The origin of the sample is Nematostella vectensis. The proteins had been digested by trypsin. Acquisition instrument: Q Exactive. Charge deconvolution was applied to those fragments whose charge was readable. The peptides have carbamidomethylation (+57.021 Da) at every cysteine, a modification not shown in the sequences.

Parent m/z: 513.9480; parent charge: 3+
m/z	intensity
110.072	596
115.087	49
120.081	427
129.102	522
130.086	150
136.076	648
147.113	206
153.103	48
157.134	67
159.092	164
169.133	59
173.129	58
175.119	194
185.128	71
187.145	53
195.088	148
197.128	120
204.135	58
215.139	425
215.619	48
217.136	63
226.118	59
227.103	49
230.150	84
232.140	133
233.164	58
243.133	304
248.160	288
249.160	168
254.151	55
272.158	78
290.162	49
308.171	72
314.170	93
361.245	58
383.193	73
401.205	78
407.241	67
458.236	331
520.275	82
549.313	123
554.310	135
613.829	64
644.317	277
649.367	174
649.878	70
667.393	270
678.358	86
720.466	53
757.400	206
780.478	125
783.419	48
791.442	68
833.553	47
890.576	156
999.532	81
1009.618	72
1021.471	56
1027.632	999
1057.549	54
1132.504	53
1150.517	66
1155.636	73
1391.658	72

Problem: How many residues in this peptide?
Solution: It contains 14 residues.

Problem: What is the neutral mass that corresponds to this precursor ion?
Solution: A neutral mass of 1538.822 Da follows from (m/z − 1.00728) × 3.

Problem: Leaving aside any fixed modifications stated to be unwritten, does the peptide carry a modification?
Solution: Modifications to report: none.

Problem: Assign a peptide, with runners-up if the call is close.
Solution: LEAAGVNKLWPEGR (0.99)

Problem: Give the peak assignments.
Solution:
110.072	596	unassigned
115.087	49	unassigned
120.081	427	unassigned
129.102	522	unassigned
130.086	150	unassigned
136.076	648	unassigned
147.113	206	unassigned
153.103	48	unassigned
157.134	67	unassigned
159.092	164	W immonium
169.133	59	unassigned
173.129	58	unassigned
175.119	194	y1
185.128	71	unassigned
187.145	53	unassigned
195.088	148	unassigned
197.128	120	unassigned
204.135	58	unassigned
215.139	425	a2
215.619	48	unassigned
217.136	63	unassigned
226.118	59	unassigned
227.103	49	unassigned
230.150	84	unassigned
232.140	133	y2
233.164	58	unassigned
243.133	304	b2
248.160	288	unassigned
249.160	168	unassigned
254.151	55	unassigned
272.158	78	unassigned
290.162	49	unassigned
308.171	72	unassigned
314.170	93	b3
361.245	58	unassigned
383.193	73	unassigned
401.205	78	unassigned
407.241	67	unassigned
458.236	331	y4
520.275	82	unassigned
549.313	123	unassigned
554.310	135	unassigned
613.829	64	y11²⁺
644.317	277	y5
649.367	174	unassigned
649.878	70	unassigned
667.393	270	unassigned
678.358	86	unassigned
720.466	53	unassigned
757.400	206	y6
780.478	125	unassigned
783.419	48	unassigned
791.442	68	unassigned
833.553	47	unassigned
890.576	156	unassigned
999.532	81	y8
1009.618	72	unassigned
1021.471	56	unassigned
1027.632	999	unassigned
1057.549	54	unassigned
1132.504	53	unassigned
1150.517	66	unassigned
1155.636	73	y10
1391.658	72	unassigned